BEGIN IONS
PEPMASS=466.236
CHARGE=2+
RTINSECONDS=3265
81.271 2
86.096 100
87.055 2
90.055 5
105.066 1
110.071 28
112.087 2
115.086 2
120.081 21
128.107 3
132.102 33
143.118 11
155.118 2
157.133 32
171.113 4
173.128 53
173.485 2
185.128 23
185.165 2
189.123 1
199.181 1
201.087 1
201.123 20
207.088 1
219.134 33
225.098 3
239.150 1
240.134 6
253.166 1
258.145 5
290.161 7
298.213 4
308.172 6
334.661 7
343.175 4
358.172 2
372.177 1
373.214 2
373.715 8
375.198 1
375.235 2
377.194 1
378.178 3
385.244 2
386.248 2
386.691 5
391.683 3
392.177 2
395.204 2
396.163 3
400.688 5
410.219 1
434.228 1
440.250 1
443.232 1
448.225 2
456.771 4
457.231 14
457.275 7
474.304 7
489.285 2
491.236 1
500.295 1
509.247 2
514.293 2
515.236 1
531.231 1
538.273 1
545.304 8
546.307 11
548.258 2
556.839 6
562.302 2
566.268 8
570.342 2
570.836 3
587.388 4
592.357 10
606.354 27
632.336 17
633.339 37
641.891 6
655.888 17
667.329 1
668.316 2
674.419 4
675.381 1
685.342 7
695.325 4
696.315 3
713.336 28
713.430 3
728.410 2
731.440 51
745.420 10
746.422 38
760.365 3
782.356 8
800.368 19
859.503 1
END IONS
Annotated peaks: 132.102 is y1 +L, 219.134 is y2 +S, 171.113 is b2 +GL, 308.172 is b3 +H, 395.204 is b4 +S, 509.247 is b5 +N, 566.268 is b6 +G, 713.336 is b7 +F, 800.368 is b8 +S, 400.688 is b8 2+, 201.123 is y2-H2O, 372.177 is y7-H2O 2+, 290.161 is b3-H2O, 377.194 is b4-H2O, 491.236 is b5-H2O, 548.258 is b6-H2O, 695.325 is b7-H2O, 696.315 is b7-NH3, 782.356 is b8-H2O, 391.683 is b8-H2O 2+, 392.177 is b8-NH3 2+, 143.118 is a2, 538.273 is a6, 685.342 is a7, 457.231 is prec-H2O 2+, 207.088 is int(HS-H2O), 225.098 is int(HS), 396.163 is int(HSNG), 86.096 is L/I immonium, 87.055 is N immonium, 110.071 is H immonium, 120.081 is F immonium
Top hit: GLHSNGFSL - 99%
Modifications: none | Molecular formula: C41H62N12O13 | Theoretical neutral mass: 930.4559 Da | Cleavages seen: 7 of 8 | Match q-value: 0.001 | Protein match: Trifunctional purine biosynthetic protein adenosine-3 (GART, P22102) | Species: Homo sapiens | Stretches of unproven order: G1-L2
Probable second peptide in the scan: ALLSGLREA (2+, m/z 465.27): 90.055 is y1, 185.128 is b2, 298.213 is b3, 375.198 is y3, 385.244 is b4, 545.304 is y5, 632.336 is y6, 745.420 is y7

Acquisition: The sample was sourced from Homo sapiens. Peptides analyzed as is, no protease digest. Data were collected with HCD fragmentation on Orbitrap Fusion.